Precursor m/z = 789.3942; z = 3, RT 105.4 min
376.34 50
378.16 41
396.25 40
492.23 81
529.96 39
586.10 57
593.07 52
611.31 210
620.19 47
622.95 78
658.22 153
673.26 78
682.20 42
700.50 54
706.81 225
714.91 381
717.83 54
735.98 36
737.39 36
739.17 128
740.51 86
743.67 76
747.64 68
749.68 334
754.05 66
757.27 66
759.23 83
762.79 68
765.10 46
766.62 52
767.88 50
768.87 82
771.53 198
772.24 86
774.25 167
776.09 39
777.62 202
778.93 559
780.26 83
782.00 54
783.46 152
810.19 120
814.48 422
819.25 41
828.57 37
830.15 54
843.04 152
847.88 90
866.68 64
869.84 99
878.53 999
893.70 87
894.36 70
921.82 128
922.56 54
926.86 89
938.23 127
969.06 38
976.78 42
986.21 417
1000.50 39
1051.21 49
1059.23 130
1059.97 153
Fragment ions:
  611.31 y5
  682.20 y6 +A
  739.17 y7 +G
  810.19 y8 +A
  938.23 y9 +Q
  847.88 y16(2+)
  969.06 y18(2+) +EL
  658.22 b10(2+)
  714.91 b11(2+) +L
  778.93 b12(2+) +Q
  814.48 b13(2+) +A
  843.04 b14(2+) +G
  878.53 b15(2+) +A
  921.82 b16(2+) +S
  986.21 b17(2+) +Q
  1059.97 b18(2+) +F
  759.23 a5
  783.46 precursor-H2O(3+)
Proposed sequence: [TMT6plex]-LSELDDRADALQAGASQFET
Reliability: near certain
Competing matches: -
PTMs: a TMT 6/10/11-plex tag on the N-terminus | Precursor error: +0.3 ppm | Observed mass: 2365.161 Da

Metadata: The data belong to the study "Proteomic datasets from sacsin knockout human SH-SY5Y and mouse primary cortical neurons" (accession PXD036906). Taxon: Mus musculus. Enzymatic digestion was performed using trypsin. The peptide ions were fragmented by CID. The fragment scans are low resolution (about ±0.5 m/z).